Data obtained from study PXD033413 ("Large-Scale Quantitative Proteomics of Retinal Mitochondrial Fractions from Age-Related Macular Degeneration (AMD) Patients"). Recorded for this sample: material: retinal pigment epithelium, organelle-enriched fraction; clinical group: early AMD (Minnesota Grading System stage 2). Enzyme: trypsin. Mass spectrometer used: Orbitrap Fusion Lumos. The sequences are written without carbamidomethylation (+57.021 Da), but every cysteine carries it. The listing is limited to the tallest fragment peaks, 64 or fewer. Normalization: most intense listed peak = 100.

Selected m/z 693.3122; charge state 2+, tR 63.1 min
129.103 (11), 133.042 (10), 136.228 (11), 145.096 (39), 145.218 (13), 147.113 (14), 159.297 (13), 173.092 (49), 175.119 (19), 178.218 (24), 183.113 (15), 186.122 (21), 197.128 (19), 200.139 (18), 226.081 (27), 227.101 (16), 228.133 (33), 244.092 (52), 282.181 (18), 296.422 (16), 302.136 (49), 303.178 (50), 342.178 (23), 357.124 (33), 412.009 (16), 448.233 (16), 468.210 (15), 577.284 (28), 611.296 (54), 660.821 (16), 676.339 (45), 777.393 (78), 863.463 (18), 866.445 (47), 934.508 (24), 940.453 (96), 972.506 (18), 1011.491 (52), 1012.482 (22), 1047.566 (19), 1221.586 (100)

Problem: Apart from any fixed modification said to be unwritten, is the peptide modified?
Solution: No, there is none to report.

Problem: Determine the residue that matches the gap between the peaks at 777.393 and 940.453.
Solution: They sit 163.060 apart, and that matches tyrosine (Y) (residue mass 163.063).

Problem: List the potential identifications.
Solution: ENMAYTVECLR
Conf.: almost certain
Not ruled out: nothing close

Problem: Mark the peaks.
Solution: y1 = 175.119 | y3 = 448.233 | y5 = 676.339 | y6 = 777.393 | y7 = 940.453 | y8 = 1011.491 | b2 = 244.092 | b2-H2O = 226.081 | b3-H2O = 357.124 | imm(C(cam)) = 133.042

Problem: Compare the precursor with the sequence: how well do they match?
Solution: Error in ppm: -1.2 (calculated m/z 693.3130).

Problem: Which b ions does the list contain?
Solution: b2.